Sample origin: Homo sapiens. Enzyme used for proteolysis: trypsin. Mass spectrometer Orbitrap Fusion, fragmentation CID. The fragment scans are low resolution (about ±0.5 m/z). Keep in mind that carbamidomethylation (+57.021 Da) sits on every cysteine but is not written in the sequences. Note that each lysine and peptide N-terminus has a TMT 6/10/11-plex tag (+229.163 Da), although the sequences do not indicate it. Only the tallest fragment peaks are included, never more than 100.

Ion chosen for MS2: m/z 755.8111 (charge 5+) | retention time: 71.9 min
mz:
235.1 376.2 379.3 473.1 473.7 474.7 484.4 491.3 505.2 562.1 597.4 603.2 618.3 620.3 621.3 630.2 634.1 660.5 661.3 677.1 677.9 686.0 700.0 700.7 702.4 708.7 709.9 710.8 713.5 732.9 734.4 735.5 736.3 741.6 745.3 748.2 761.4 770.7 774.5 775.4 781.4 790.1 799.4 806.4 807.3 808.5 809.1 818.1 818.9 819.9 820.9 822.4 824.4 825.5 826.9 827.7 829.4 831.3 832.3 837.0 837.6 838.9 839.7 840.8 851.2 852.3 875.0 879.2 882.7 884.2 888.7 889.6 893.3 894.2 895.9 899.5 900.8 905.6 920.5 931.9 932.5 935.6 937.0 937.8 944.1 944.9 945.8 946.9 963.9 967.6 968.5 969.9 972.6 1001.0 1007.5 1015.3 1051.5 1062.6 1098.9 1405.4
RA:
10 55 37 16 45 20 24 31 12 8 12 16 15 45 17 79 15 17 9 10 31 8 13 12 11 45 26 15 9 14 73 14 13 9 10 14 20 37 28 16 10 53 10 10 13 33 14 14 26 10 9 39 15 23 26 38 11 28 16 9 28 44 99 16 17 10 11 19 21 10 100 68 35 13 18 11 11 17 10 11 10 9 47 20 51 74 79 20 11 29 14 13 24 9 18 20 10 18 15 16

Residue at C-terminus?
The residue is lysine (K).

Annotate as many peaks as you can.
| m/z | ion |
|---|---|
| 888.7 | b11^2 |
| 944.9 | b12^2 |
| 734.4 | b2 or y10^2 |
| 376.2 | y1 |
| 944.1 | y13^2 |
| 937.0 | b19^3 |
| 620.3 | y3 |
| 708.7 | b14^3 |
| 473.7 | b4^2 |
| 838.9 | b10^2 |
| 770.7 | b15^3 |
| 379.3 | y4^2 |
| 808.5 | b16^3 |
| 491.3 | y2 |
| 967.6 | y6 |
| 774.5 | b9^2 |
| 484.4 | y6^2 |
| 895.9 | y12^2 |
| 621.3 | y3+i |
| 660.5 | b7^2 |
| 634.1 | y8^2 |
| 968.5 | y6+i |

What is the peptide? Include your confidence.
  FKPDCVNVEEVLPHWLSWLPLHEDK	99%